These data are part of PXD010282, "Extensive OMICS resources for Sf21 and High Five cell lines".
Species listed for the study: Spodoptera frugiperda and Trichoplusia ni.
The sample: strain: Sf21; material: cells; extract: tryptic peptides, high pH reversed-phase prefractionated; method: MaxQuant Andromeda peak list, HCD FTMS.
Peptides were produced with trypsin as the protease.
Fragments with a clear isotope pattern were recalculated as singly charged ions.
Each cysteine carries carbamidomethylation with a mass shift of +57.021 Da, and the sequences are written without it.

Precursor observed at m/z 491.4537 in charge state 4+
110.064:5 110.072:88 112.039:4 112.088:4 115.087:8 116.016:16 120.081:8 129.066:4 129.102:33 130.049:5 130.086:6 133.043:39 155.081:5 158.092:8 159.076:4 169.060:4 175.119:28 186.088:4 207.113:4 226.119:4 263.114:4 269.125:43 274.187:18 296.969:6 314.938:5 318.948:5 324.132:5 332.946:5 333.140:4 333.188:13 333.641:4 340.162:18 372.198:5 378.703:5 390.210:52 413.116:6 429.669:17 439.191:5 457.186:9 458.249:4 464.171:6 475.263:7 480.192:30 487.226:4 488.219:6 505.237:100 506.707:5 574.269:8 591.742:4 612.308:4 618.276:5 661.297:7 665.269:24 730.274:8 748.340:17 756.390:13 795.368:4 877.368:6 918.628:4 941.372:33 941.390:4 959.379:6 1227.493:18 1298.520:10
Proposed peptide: ACWGGSLANSM[Oxidation]FCENSR [good]
Error: +2.0 ppm | Intensity explained: 36% | Backbone bonds with an ion: 4 of 16 | Organism: Trichoplusia ni | Neutral mass: 1961.786 Da
What each peak is: 112.088: imm(R-NH3), 120.081: imm(F), 133.043: imm(C(cam)), 158.092: y1-NH3, 175.119: y1, 324.132: y5-H2O^2, 333.140: y5^2, 480.192: y7^2, 487.226: y4-H2O, 488.219: y4-NH3, 505.237: y4, 665.269: y5, 941.372: y7-H2O, 959.379: y7, 1298.520: b12